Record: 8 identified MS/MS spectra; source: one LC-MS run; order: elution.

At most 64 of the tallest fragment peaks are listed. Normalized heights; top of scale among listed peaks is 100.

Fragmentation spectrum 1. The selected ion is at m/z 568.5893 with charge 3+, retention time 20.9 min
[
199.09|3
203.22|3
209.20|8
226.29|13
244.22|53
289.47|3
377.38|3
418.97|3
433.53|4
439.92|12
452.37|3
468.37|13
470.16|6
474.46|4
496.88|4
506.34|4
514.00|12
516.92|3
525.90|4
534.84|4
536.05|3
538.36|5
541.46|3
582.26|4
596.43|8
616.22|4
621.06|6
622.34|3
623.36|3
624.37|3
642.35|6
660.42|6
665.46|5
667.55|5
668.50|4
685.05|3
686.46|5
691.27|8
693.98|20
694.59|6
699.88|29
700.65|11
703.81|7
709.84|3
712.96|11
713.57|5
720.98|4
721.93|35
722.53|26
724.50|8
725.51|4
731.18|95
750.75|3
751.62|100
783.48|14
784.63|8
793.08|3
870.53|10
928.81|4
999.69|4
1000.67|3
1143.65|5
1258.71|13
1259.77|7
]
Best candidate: TTDGSESPPDTEKDPK (90%)
Precursor neutral mass: 1702.746 Da
Peak assignments:
- y14++, 751.62
- b14++, 731.18
- y2, 244.22
- b14-H2O++, 721.93
- y13++, 693.98
- y2-H2O, 226.29
- y9++, 514.00
- y12++, 665.46
- y5, 616.22
- b2, 203.22

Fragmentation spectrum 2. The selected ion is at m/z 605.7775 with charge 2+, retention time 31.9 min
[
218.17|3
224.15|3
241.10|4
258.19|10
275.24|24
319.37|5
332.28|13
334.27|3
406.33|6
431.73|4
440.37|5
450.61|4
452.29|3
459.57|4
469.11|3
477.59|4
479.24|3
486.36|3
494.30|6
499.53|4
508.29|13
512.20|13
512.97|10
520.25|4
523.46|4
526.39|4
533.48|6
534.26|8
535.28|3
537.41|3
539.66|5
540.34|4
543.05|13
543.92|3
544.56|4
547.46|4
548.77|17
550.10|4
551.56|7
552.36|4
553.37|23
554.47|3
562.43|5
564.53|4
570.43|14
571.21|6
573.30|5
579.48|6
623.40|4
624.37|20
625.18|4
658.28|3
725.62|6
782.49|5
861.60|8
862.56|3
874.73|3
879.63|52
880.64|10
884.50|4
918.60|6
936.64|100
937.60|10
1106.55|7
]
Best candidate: NC(+57.02)GPGTAFSTAK (99%)
Precursor neutral mass: 1209.540 Da
Peak assignments:
- y10, 936.64
- y9, 879.63
- b2, 275.24
- y5, 553.37
- y6, 624.37
- y11++, 548.77
- b6-NH3, 570.43
- b3, 332.28
- y9 M+1, 880.64
- y10 M+1, 937.60
- b2-NH3, 258.19
- y9-H2O, 861.60
- y10-H2O, 918.60
- y4, 406.33
- y7, 725.62
- y8, 782.49
- y3, 319.37
- y9++, 440.37
- y6 M+1, 625.18
- b5, 486.36
- y5 M+1, 554.47

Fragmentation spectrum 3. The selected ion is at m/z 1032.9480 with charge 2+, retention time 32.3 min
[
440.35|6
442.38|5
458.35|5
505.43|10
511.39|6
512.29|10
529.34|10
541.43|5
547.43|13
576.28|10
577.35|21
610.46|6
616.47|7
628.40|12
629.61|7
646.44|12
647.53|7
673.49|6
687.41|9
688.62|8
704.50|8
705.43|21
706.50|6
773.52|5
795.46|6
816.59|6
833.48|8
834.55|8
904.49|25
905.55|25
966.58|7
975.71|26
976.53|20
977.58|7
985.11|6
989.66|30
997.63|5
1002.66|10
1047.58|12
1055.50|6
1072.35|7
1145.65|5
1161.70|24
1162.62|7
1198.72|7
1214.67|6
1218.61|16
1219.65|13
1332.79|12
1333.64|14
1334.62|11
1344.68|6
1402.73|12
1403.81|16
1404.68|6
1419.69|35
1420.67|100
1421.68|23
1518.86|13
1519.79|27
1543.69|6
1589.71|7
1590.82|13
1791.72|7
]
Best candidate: SSETAAVSNGDAAAEQANDEK (99%)
Precursor neutral mass: 2063.881 Da
Peak assignments:
- y14, 1419.69
- y20++, 989.66
- y9, 975.71
- y8 or b10, 904.49
- y11 or b13, 1161.70
- a8, 705.43
- y9 M+1, 976.53
- y12, 1218.61
- y12 M+1, 1219.65
- b6, 547.43
- y15, 1518.86
- y13, 1332.79
- b7-H2O, 628.40
- y14-NH3, 1402.73
- b7, 646.44
- y5, 576.28
- y4, 505.43
- b6-H2O, 529.34
- b11-NH3, 1002.66
- y6-NH3, 687.41
- y7, 833.48
- y6, 704.50
- y16, 1589.71
- y7-NH3, 816.59
- b14-H2O, 1214.67
- b17-NH3, 1543.69
- y16++, 795.46
- b15-NH3, 1344.68
- b5-H2O, 458.35

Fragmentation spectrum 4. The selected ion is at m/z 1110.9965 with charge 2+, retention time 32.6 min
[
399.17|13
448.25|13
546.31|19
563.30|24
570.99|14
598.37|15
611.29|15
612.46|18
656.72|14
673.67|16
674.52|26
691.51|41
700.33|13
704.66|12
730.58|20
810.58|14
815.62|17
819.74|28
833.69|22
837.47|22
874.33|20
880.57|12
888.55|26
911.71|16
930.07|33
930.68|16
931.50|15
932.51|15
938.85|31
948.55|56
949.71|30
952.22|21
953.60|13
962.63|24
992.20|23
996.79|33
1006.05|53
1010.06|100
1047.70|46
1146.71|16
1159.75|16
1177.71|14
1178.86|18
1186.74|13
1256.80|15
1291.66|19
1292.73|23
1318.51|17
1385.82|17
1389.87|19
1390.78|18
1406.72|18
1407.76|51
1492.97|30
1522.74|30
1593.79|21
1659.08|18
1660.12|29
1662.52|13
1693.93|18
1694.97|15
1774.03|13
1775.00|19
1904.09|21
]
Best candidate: VLDEATADDDEVEKKDEDGK (99%)
Precursor neutral mass: 2219.978 Da
Peak assignments:
- y8, 948.55
- y9, 1047.70
- y6, 691.51
- y8 M+1, 949.71
- y7, 819.74
- y5, 563.30
- b17++, 952.22
- y11, 1291.66
- y5-NH3, 546.31
- y12, 1406.72
- y15, 1693.93
- b15, 1659.08
- b8, 815.62
- b9 or y8-H2O, 930.68
- y10-NH3, 1159.75
- y15 M+1, 1694.97
- b6-H2O, 611.29
- y4, 448.25
- b7, 700.33
- b16, 1774.03

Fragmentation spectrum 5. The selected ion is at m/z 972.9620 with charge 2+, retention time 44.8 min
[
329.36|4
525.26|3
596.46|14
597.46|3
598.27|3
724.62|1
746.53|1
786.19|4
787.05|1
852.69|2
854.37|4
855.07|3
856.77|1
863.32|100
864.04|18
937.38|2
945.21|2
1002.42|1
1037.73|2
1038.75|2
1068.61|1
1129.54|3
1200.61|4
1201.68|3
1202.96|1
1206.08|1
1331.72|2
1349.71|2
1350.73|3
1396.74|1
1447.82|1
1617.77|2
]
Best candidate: GYPGPTGDYGQQGAPGLPGR (90%)
Precursor neutral mass: 1943.909 Da
Peak assignments:
- y18++, 863.32
- y6, 596.46
- y16++, 786.19
- y3, 329.36
- y12, 1200.61
- y12 M+1, 1201.68
- y6 M+1, 597.46
- y9, 852.69
- b14, 1349.71
- b14-H2O, 1331.72
- y8, 724.62

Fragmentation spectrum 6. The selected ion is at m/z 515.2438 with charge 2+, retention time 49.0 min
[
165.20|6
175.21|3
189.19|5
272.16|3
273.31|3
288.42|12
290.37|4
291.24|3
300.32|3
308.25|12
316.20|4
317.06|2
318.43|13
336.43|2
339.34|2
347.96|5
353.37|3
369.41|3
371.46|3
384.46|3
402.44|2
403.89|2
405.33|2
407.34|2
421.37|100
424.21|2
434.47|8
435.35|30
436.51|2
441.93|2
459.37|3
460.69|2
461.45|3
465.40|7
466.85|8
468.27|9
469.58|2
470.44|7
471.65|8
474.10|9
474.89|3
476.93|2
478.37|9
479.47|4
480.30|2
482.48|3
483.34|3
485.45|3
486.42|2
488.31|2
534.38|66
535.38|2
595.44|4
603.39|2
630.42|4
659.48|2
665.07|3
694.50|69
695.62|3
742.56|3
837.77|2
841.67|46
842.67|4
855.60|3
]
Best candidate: STFC(+57.02)VM(+15.99)LR (99%)
Precursor neutral mass: 1028.473 Da
Peak assignments:
- y6++, 421.37
- y5, 694.50
- y4, 534.38
- y6, 841.67
- y3, 435.35
- b3-H2O, 318.43
- y2, 288.42
- a3, 308.25
- b4-H2O, 478.37
- a4, 468.27
- b2, 189.19
- b5, 595.44
- y6 M+1, 842.67
- b4-H2O M+1, 479.47
- b7, 855.60
- y5 M+1, 695.62
- b6, 742.56
- y1, 175.21
- b3, 336.43
- y3 M+1, 436.51
- y4 M+1, 535.38

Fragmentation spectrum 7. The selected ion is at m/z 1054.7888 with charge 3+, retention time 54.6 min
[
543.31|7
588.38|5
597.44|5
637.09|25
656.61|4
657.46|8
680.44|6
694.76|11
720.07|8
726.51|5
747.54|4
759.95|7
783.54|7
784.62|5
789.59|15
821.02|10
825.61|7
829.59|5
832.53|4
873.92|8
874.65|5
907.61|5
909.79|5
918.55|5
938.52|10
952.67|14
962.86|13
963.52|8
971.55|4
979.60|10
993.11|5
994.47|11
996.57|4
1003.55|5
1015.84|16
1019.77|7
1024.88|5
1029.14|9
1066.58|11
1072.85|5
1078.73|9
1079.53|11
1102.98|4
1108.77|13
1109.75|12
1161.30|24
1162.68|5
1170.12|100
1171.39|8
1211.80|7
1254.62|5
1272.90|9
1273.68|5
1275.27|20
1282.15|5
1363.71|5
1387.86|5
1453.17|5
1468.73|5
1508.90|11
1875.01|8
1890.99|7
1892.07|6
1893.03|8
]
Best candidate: EVPDSSPIPSVMGDYNSDPPC(+57.02)SSSNPANNK (90%)
Precursor neutral mass: 3161.345 Da
Peak assignments:
- y12++, 637.09
- y18++, 962.86
- b11, 1108.77
- y13++, 694.76
- b19++, 994.47
- y10, 1078.73
- y12, 1272.90
- y6, 657.46
- y5, 543.31
- b18, 1890.99
- b8, 825.61
- a12, 1211.80
- b18 M+1, 1892.07
- y7-H2O, 726.51
- y13, 1387.86
- b6-H2O, 597.44
- y9, 918.55

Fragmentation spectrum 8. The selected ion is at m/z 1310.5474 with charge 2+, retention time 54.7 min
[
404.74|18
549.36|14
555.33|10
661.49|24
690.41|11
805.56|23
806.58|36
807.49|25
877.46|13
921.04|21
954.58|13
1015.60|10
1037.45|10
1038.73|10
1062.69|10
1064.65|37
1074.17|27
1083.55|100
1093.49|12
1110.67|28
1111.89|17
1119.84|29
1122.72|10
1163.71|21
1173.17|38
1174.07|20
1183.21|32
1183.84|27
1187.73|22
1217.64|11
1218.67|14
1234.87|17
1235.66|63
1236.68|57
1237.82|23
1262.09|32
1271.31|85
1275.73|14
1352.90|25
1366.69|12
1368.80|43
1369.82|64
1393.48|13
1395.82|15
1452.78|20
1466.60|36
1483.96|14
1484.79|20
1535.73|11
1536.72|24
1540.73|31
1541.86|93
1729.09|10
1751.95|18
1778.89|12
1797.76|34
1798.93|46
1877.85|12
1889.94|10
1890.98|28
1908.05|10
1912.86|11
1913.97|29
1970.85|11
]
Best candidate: QQQAHDDAWGDWNNEEYEGSLK (90%)
Precursor neutral mass: 2619.080 Da
Peak assignments:
- y15 M+1, 1798.93
- y11, 1368.80
- y15, 1797.76
- y13, 1540.73
- y18-H2O++, 1074.17
- b7-H2O, 805.56
- y8, 954.58
- b8-NH3, 877.46
- b6-H2O, 690.41
- b13-NH3, 1535.73
- y16, 1912.86
- b9-H2O, 1062.69

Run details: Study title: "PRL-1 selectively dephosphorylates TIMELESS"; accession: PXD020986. Species of origin: Drosophila melanogaster. Digestion: trypsin. Data were collected with CID fragmentation on LTQ Orbitrap Elite. Fragment tolerance: 0.5 m/z.